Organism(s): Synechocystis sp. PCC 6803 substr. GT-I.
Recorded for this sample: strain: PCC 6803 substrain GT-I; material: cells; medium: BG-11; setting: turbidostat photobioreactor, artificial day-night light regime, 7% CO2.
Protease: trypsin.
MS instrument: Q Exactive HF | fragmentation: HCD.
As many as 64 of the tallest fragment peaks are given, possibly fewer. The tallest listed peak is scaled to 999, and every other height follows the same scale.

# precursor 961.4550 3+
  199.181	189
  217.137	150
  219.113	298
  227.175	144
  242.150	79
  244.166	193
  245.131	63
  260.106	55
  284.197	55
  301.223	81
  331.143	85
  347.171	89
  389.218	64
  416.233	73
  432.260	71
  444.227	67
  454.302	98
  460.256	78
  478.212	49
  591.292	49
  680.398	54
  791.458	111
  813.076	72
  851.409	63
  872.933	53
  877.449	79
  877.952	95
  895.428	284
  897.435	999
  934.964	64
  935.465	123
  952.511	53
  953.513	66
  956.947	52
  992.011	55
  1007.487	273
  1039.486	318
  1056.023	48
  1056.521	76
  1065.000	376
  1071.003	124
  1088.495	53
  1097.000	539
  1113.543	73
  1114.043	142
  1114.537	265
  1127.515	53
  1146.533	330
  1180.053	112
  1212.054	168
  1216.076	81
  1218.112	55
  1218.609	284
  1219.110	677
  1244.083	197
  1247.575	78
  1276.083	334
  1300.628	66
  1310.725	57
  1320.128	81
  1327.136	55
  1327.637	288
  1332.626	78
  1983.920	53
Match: AFIGAMVN(deam)GM(ox)EYLQTFGEDTVPYRR
Match confidence: fairly confident, 90%
Modifications: deamidation on N8 and oxidation on M10; Calculated mass: 2881.3415 Da; Intensity explained: 42%; Backbone bonds with an ion: 9 of 24; From protein: Phycobiliprotein ApcE (apcE, Q55544); Location: 833-857; Order not fixed by the main ion series: A1-F2, G9-E11, Y12-D19, T20-R25
Peak identities: y6 at 791.458, y14 2+ at 872.933, y17 2+ at 1039.486, y18 2+ at 1097.000, y19 2+ at 1146.533, y20 2+ at 1212.054, y21 2+ at 1247.575, y22 2+ at 1276.083, y23 2+ at 1332.626, b2 at 219.113, b4 at 389.218, b5 at 460.256, b6 at 591.292, y17-CH4SO 2+ at 1007.487, y18-CH4SO 2+ at 1065.000, y18-NH3 2+ at 1088.495, y19-CH4SO 2+ at 1114.537, y20-CH4SO 2+ at 1180.053, y22-CH4SO 2+ at 1244.083, y23-CH4SO 2+ at 1300.628, a5 at 432.260, int(IGA) at 242.150, int(GAM) at 260.106